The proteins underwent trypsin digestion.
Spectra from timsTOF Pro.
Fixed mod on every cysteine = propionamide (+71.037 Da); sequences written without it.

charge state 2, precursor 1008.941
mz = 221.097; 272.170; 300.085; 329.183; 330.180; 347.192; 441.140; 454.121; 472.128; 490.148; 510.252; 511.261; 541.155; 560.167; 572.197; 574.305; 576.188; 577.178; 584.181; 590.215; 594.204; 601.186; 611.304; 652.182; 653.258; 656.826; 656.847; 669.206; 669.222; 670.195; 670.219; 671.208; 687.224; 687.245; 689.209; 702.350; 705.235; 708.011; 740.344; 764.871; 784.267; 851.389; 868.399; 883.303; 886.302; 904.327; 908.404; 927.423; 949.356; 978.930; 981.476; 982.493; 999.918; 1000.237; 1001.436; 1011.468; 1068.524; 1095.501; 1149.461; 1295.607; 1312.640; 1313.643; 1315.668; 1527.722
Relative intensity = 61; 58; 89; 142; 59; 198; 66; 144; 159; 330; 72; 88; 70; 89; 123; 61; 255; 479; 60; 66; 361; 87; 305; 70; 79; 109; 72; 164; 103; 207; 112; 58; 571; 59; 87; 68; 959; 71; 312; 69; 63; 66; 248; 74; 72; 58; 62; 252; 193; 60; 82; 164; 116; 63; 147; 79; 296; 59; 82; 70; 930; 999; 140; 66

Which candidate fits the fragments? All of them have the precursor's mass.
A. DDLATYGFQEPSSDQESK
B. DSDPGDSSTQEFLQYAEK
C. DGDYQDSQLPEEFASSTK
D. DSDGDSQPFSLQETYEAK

Option D, DSDGDSQPFSLQETYEAK.

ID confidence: 99%
Fragment assignments: 347.192 y3, 510.252 y4, 611.304 y5, 740.344 y6, 868.399 y7, 981.476 y8, 1068.524 y9, 1312.640 y11, 656.826 y11^2, 1527.722 y13, 490.148 b5, 577.178 b6, 705.235 b7, 949.356 b9, 1149.461 b11, 329.183 y3-18, 851.389 y7-17, 1295.607 y11-17, 300.085 b3-18, 472.128 b5-18, 687.224 b7-18, 784.267 b8-18, 999.918 p-18^2, 1313.643 y11+i